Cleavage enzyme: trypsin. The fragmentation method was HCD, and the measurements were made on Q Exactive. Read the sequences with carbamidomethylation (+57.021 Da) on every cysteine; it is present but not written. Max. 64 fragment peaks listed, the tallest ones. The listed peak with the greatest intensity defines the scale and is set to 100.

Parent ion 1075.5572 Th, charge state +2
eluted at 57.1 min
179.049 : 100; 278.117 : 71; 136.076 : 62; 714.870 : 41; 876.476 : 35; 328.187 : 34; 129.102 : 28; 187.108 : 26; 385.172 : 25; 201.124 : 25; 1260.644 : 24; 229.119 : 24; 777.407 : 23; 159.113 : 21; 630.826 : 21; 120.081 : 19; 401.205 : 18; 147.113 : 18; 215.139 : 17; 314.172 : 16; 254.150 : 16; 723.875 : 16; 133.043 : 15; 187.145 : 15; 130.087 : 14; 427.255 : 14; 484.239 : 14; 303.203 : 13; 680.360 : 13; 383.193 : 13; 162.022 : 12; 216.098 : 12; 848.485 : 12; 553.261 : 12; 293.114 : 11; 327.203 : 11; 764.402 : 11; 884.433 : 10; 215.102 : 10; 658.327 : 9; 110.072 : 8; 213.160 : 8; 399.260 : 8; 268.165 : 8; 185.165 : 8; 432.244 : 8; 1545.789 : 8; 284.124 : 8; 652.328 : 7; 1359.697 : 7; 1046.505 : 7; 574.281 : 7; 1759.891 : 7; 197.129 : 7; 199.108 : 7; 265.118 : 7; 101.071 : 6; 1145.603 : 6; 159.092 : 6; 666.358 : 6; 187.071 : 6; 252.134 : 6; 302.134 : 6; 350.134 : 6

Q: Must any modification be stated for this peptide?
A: No reportable modification.

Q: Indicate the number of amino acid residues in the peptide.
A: It has 20 residues.

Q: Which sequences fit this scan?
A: LTGMAFRVPTADVSVVDLVC
How sure: 99%
Other possibilities: n/a

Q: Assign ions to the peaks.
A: 179.049 y1 | 278.117 y2 | 215.139 b2 | 777.407 b7 | 876.476 b8 | 1145.603 b11 | 1260.644 b12 | 630.826 b12^2+ | 1359.697 b13 | 680.360 b13^2+ | 723.875 b14^2+ | 1759.891 b17 | 197.129 b2-H2O | 254.150 b3-H2O | 714.870 b14-H2O^2+ | 764.402 b15-H2O^2+ | 187.145 a2 | 848.485 a8 | 159.113 internal-VS-CO | 185.165 internal-LV-CO | 187.071 internal-AD | 187.108 internal-VS | 199.108 internal-PT | 201.124 internal-DL-CO | 213.160 internal-LV | 215.102 internal-DV | 229.119 internal-DL | 284.124 internal-DVS-H2O | 302.134 internal-DVS | 314.172 internal-VVD | 328.187 internal-VDL | 385.172 internal-PTAD | 401.205 internal-DVSV | 427.255 internal-VVDL | 484.239 internal-PTADV | 120.081 F immonium | 133.043 C(cam) immonium

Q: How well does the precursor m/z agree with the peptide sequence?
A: The computed m/z is 1075.5529; the error is therefore +4.0 ppm.

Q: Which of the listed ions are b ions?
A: b2, b7, b8, b11, b12, b13, b14 and b17.

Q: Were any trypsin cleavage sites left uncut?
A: The count is 1, after R7.

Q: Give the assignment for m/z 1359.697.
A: m/z: 1359.697 | Ion: b13 | Description: the first 13 residues (LTGMAFRVPTADV), charge 1+